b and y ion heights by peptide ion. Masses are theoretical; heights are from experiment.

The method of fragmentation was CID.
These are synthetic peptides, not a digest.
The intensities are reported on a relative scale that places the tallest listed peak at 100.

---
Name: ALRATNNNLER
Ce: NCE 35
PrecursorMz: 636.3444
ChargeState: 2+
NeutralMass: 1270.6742
mz_array: [185.128, 257.161, 304.162, 314.182, 323.169, 341.230, 371.204, 412.267, 417.246, 428.225, 466.233, 484.767, 513.314, 531.289, 544.284, 549.289, 600.826, 627.357, 645.331, 741.400, 759.374, 855.443, 860.422, 931.459, 968.527, 1097.570]
intensity_array: [1, 1, 16, 1, 1, 20, 4, 6, 9, 9, 4, 11, 11, 20, 33, 10, 14, 90, 14, 24, 23, 29, 43, 80, 29, 100]
assignment: ["b2", "b5 2+", "y2", "b6 2+", "y5 2+", "b3", "b7 2+", "b4", "y3", "b8 2+", "y8 2+", "b9 2+", "b5", "y4", "y9 2+", "b10 2+", "y10 2+", "b6", "y5", "b7", "y6", "b8", "y7", "y8", "b9", "b10"]

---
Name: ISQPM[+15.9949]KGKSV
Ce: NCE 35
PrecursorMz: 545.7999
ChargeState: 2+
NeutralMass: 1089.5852
mz_array: [201.123, 205.118, 329.182, 333.213, 381.713, 390.235, 443.744, 445.742, 487.260, 489.258, 518.330, 573.270, 665.365, 701.365, 758.387, 762.418, 886.482, 890.476, 977.508]
intensity_array: [3, 8, 5, 1, 6, 4, 40, 8, 47, 36, 5, 2, 2, 2, 5, 100, 19, 2, 2]
assignment: ["b2", "y2", "b3", "y3", "y7 2+", "y4", "b8 2+", "y8 2+", "b9 2+", "y9 2+", "y5", "b5", "y6", "b6", "b7", "y7", "b8", "y8", "y9"]

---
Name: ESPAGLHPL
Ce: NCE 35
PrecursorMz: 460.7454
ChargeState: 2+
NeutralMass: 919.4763
mz_array: [217.082, 229.155, 352.708, 366.214, 385.172, 395.198, 396.224, 442.193, 479.298, 536.319, 555.277, 607.356, 704.409, 789.389]
intensity_array: [3, 5, 100, 27, 1, 2, 1, 3, 8, 36, 2, 2, 9, 1]
assignment: ["b2", "y2", "y7 2+", "y3", "b4", "b8 2+", "y8 2+", "b5", "y4", "y5", "b6", "y6", "y7", "b8"]

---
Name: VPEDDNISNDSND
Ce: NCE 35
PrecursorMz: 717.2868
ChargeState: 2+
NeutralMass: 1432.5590
mz_array: [248.088, 326.171, 335.120, 441.198, 450.147, 556.225, 564.190, 651.222, 670.268, 764.306, 783.352, 870.384, 878.349, 984.427, 993.376, 1099.454, 1186.486]
intensity_array: [3, 1, 4, 3, 6, 6, 9, 73, 13, 5, 100, 17, 3, 17, 2, 14, 8]
assignment: ["y2", "b3", "y3", "b4", "y4", "b5", "y5", "y6", "b6", "y7", "b7", "b8", "y8", "b9", "y9", "b10", "b11"]

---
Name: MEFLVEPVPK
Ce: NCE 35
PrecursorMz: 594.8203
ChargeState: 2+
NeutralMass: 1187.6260
mz_array: [244.166, 261.090, 408.159, 440.287, 464.779, 521.243, 529.300, 569.329, 620.311, 668.398, 749.354, 781.482, 846.407, 928.550, 945.475, 1042.528, 1057.593]
intensity_array: [27, 42, 42, 27, 20, 48, 4, 75, 38, 94, 21, 43, 2, 100, 51, 3, 5]
assignment: ["y2", "b2", "b3", "y4", "y8 2+", "b4", "y9 2+", "y5", "b5", "y6", "b6", "y7", "b7", "y8", "b8", "b9", "y9"]

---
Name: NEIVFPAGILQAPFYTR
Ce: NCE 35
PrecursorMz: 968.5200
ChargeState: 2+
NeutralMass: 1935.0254
mz_array: [357.177, 439.230, 456.245, 586.298, 603.314, 667.367, 683.351, 700.366, 740.901, 754.388, 771.404, 790.435, 828.425, 846.977, 882.447, 941.509, 995.531, 1054.593, 1108.615, 1165.636, 1182.652, 1236.674, 1253.689, 1333.726, 1480.795, 1497.810, 1579.863, 1660.873]
intensity_array: [19, 4, 14, 7, 16, 13, 47, 1, 26, 28, 3, 4, 2, 3, 17, 15, 27, 8, 4, 13, 11, 8, 21, 100, 32, 1, 9, 2]
assignment: ["b3", "y3", "b4", "y4", "b5", "y12 2+", "y5", "b6", "y13 2+", "y6", "b7", "y14 2+", "b8", "y15 2+", "y7", "b9", "y8", "b10", "y9", "y10", "b11", "y11", "b12", "y12", "y13", "b14", "y14", "b15"]